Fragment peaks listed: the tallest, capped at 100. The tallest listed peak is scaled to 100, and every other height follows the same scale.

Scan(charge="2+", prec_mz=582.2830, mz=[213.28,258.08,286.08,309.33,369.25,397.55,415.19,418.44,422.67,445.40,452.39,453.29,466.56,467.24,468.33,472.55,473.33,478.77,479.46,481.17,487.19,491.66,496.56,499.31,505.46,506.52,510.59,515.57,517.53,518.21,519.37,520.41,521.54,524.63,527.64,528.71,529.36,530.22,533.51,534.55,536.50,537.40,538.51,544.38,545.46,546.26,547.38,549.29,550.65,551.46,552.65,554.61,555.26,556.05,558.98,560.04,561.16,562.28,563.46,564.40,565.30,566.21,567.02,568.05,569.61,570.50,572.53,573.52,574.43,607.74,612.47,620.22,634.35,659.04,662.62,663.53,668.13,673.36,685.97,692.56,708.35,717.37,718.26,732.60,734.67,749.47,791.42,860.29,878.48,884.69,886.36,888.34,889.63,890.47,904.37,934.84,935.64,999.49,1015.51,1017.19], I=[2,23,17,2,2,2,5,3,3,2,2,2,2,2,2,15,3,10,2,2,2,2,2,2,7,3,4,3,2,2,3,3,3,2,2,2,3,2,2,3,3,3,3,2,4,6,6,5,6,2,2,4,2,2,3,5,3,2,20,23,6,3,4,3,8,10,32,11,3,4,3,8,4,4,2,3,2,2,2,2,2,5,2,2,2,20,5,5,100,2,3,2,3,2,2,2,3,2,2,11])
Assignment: (+57.02)-DIEDESTGLK (prob. 55%); or D(+57.02)IEDESTGLK (prob. 10%)
The peaks do not settle the modification site.
Interpreted peaks for the leading candidate:
- 258.08: a2
- 286.08: b2
- 415.19: b3
- 418.44: y4
- 505.46: y5
- 506.52: y5 13C
- 634.35: y6
- 749.47: y7
- 878.48: y8
- 886.36: b8-H2O
- 999.49: b9-H2O
- 1017.19: b9

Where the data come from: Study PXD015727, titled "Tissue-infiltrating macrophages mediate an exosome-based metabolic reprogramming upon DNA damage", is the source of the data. In terms of species, the sample is from Mus musculus. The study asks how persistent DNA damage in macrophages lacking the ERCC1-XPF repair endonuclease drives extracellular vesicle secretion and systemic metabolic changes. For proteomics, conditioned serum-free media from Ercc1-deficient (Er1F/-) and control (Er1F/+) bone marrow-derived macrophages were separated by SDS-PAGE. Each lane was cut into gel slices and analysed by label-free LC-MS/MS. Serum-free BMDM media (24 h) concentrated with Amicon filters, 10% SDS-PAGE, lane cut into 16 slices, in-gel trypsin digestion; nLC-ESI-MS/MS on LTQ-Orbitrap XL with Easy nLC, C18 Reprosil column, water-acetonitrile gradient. Recorded for this sample: run type: fraction series; material: bone marrow-derived macrophage conditioned medium; medium: serum-free medium; time: 24 hours culture; extract: SDS-PAGE gel slices, in-gel trypsin digest. Proteolysis was carried out with trypsin. Expect fragment mass errors of up to 0.5 m/z.